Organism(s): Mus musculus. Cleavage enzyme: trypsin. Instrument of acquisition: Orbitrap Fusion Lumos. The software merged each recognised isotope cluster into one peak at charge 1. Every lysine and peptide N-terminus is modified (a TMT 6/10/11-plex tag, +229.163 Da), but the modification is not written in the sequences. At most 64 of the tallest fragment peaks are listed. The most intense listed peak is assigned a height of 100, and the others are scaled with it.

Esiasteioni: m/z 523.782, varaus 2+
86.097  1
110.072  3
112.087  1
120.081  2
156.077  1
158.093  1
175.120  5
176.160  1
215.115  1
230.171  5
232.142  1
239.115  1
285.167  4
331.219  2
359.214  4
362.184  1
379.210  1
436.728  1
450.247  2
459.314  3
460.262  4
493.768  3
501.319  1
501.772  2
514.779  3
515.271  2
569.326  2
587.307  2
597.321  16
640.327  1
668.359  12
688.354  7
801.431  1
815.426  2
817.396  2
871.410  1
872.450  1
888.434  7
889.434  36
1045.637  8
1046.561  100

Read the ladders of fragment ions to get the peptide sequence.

The precursor sits at m/z 523.782 with charge 2+, so the neutral mass is 1045.549 Da.

y fragments, read from the C-terminus, starting with one water and one proton (19.018):
y1 175.120: +156.102 = R
y2 232.142: +57.022 = G
y3 379.210: +147.068 = F
y4 450.247: +71.037 = A
y5 587.307: +137.060 = H
y6 688.354: +101.047 = T
Whole peptide (MH+) minus the last y ion: 358.20 = E with the terminal +229.16

b ladder (N-terminus first), start = proton (1.007):
b1 359.214: +358.207 = E with the terminal +229.16
b2 460.262: +101.048 = T
b3 597.321: +137.059 = H
b4 668.359: +71.038 = A
b5 815.426: +147.067 = F
b6 872.450: +57.024 = G
Spacing between the final b ion and MH+ minus water: 156.10 = R

This spectrum was matched to ETHAFGR, which has a computed mass of 1045.551 Da.

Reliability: 99%
Fragment matches:
immonium H: 110.072
immonium R-NH3: 112.087
immonium F: 120.081
y1-NH3: 158.093
y1: 175.120
y2-NH3: 215.115
cleaved tag: 230.171
y2: 232.142
a1: 331.219
b1: 359.214
y3-NH3: 362.184
y3: 379.210
b6²⁺: 436.728
y4: 450.247
b2: 460.262
precursor-H2O²⁺: 514.779
precursor-NH3²⁺: 515.271
a3: 569.326
y5: 587.307
b3: 597.321
b4: 668.359
y6: 688.354
b5: 815.426
b6: 872.450
precursor: 1046.561